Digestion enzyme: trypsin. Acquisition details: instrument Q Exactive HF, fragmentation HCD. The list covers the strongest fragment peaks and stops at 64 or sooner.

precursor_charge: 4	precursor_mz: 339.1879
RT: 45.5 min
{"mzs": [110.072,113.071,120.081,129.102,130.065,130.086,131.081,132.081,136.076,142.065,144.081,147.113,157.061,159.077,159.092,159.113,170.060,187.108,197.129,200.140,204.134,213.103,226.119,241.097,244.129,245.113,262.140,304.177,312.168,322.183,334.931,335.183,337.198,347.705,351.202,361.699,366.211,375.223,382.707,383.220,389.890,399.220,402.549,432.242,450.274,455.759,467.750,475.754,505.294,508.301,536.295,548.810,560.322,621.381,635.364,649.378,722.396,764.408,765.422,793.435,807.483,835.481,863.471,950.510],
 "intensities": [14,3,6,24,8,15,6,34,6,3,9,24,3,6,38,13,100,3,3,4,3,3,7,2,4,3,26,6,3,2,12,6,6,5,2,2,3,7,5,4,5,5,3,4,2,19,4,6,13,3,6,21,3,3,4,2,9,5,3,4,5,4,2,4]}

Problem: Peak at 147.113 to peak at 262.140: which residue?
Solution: The two peaks differ by 115.027; this matches aspartate (D), residue mass 115.027.

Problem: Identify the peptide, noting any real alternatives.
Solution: WASVLREHIDK [almost certain, 99%]

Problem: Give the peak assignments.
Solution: 110.072 imm H; 129.102 y1-18; 130.086 y1-17; 147.113 y1; 159.092 imm W; 244.129 y2-18; 245.113 y2-17; 262.140 y2; 304.177 y7^3; 334.931 precursor-17^4; 335.183 precursor-17^4+i; 337.198 y8^3; 366.211 y9^3; 375.223 y3; 389.890 y10^3; 399.220 y6^2; 455.759 y7^2; 505.294 y8^2; 536.295 LREH internal; 548.810 y9^2

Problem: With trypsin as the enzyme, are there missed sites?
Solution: Missed cleavages: 1; C-terminal to R6.

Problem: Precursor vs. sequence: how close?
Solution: The computed m/z is 339.1873; the error is therefore +1.8 ppm.

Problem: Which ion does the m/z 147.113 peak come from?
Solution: The identity of the m/z 147.113 peak is y1: the last residue (K), charge 1+.